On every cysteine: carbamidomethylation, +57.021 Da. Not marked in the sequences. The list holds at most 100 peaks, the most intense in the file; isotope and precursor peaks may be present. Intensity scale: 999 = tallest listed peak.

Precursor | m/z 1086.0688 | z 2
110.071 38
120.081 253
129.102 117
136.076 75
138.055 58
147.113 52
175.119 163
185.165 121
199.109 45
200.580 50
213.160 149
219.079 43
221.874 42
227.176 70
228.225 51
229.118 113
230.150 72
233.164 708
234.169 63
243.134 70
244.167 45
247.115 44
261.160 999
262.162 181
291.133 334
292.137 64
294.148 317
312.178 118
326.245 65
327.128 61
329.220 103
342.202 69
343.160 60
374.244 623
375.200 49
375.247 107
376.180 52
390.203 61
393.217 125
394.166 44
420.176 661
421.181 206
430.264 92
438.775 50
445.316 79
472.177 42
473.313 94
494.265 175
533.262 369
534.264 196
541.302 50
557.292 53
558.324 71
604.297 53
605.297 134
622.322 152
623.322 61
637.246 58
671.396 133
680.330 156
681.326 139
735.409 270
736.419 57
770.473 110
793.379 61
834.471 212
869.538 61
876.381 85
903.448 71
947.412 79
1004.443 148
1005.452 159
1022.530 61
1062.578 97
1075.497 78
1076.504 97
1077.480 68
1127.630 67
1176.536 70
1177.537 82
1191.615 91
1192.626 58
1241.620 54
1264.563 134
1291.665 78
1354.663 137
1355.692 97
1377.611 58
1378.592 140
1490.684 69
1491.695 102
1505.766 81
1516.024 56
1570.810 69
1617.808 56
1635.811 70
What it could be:
1. FILVENTYEEVVLQTVM[Oxidation]K, 99%
Molecular formula: C99H159N21O31S
Calculated mass: 2170.1232 Da
Precursor mass error: -0.1 ppm
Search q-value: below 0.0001
Neutral mass: 2170.123 Da
Order taken from the database: F1-I2, E5-E9, E10-V11
Fragment matches: 120.081 -> Imm-F, 129.102 -> y1-H2O, 136.076 -> Imm-Y, 147.113 -> y1, 230.150 -> y2-CH4SO, 233.164 -> a2, 234.169 -> a2 13C, 261.160 -> b2, 262.162 -> b2 13C, 294.148 -> y2, 326.245 -> int. ILV, 329.220 -> y3-CH4SO, 342.202 -> int. LVE, 343.160 -> int. VEN, 374.244 -> b3, 375.247 -> b3 13C, 393.217 -> y3, 430.264 -> y4-CH4SO, 445.316 -> a4, 473.313 -> b4, 494.265 -> y4, 558.324 -> y5-CH4SO, 605.297 -> y5-NH3, 622.322 -> y5, 623.322 -> y5 13C, 735.409 -> y6, 770.473 -> y7-CH4SO, 834.471 -> y7, 1062.578 -> y9, 1127.630 -> y10-CH4SO

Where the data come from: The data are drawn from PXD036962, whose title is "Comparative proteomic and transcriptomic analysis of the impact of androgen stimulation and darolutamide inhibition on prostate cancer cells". This sample is of Homo sapiens origin. Sample conditions: strain: VCaP; material: prostate cancer cell line. Protease for the digest: trypsin. Acquired on Q Exactive Plus with HCD.